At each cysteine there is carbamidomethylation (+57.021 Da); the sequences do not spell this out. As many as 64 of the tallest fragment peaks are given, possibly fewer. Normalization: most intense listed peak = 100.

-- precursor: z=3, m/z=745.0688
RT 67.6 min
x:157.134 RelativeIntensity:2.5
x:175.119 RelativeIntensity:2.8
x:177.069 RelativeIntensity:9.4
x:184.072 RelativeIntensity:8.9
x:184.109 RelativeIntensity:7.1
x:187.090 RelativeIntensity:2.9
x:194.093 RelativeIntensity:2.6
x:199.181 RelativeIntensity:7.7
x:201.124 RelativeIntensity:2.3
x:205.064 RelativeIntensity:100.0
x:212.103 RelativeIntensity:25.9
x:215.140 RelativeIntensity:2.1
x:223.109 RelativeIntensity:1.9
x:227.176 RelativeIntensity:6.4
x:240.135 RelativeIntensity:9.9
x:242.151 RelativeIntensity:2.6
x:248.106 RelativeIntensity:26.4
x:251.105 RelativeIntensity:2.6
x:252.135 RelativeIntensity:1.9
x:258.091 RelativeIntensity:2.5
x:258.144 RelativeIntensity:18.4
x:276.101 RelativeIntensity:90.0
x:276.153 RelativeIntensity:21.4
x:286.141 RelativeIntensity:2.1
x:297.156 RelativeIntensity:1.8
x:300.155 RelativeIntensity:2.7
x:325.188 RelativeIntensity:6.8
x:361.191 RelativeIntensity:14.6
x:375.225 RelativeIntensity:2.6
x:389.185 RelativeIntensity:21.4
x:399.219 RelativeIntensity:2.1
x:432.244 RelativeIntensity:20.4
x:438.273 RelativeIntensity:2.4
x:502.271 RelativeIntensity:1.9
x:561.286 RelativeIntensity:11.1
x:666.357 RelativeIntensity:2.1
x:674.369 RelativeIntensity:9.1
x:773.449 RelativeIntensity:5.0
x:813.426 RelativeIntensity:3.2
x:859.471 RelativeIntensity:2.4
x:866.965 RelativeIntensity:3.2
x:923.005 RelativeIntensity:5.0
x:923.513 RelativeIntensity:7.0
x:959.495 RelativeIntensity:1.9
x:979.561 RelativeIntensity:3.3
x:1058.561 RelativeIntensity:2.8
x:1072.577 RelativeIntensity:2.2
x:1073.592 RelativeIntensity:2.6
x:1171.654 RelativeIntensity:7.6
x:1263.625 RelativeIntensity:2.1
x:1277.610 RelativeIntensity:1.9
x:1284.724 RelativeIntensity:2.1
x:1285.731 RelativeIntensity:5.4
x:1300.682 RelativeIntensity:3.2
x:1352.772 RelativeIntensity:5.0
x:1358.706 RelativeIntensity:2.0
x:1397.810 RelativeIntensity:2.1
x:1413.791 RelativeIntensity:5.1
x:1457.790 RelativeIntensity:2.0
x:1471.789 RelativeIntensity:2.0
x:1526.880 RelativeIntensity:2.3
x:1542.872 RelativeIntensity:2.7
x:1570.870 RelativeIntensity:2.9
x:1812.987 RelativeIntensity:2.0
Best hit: M[+15.9949]GAIISYEPNRVIVIEGVEK (confident)
Mods: oxidation on M1; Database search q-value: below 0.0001; Source protein: UDP-N-acetylglucosamine 1-carboxyvinyltransferase (murA, A0ACD4B1I0); Protein positions: 224-243; Order taken from the database: M1-G2, S6-E8, P9-I13, E19-K20
Fragment annotation:
205.064,b2
276.101,b3
248.106,a3
212.103,b3-CH4SO
389.185,b4
276.153,y2
432.244,y4
258.144,y2-H2O
361.191,a4
561.286,y5
177.069,a2
674.369,y6
199.181,II-CO internal
923.513,y16^2+ M+1
325.188,b4-CH4SO
227.176,II internal
773.449,y7
1352.772,y12
923.005,y16^2+
979.561,y17^2+
300.155,IEG internal
242.151,GAI internal
251.105,SY internal
375.225,y3
258.091,b3-H2O
438.273,b5-CH4SO
201.124,IS internal
286.141,EGV internal
223.109,SY-CO internal
502.271,b5

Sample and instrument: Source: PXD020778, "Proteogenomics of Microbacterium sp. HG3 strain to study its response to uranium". Species of origin: Microbacterium sp. Experimental condition: strain: HG3. Protease: trypsin. Run on Q Exactive HF.